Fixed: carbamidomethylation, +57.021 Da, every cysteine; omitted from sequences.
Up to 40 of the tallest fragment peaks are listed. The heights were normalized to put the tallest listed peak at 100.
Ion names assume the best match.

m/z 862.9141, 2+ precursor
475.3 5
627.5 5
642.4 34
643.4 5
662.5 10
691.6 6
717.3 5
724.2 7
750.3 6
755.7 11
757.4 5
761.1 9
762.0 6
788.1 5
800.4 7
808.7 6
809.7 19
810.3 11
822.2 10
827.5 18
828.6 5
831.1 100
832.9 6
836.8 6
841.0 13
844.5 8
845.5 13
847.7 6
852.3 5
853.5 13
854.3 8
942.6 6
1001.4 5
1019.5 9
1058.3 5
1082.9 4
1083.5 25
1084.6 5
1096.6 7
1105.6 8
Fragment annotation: 642.4 is y6 | 757.4 is y7 +D | 942.6 is y9 +GK | 1105.6 is y10 +Y | 755.7 is y13²⁺ +EEM[+15.9949] | 1083.5 is b9 | 822.2 is b7-H2O | 643.4 is y6 M+1 | 1084.6 is b9 M+1
Possible identities:
  TIEEM[+15.9949]YGKDPAEAVR	0.90
Modified residues: oxidation on M5; Calculated monoisotopic mass: 1723.8087 Da; Error: +2.9 ppm; Share of listed intensity explained: 25%; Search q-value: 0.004; Neutral mass: 1723.814 Da

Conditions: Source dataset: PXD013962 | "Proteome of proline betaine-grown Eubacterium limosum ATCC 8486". Sample source (organism): Eubacterium limosum. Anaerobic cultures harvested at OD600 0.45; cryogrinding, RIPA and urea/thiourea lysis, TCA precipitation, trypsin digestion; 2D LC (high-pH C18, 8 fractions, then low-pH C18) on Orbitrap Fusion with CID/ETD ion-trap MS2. Enzyme: trypsin. The spectra were recorded on Orbitrap Fusion. Fragments were measured at unit resolution, so match them within 0.5 m/z.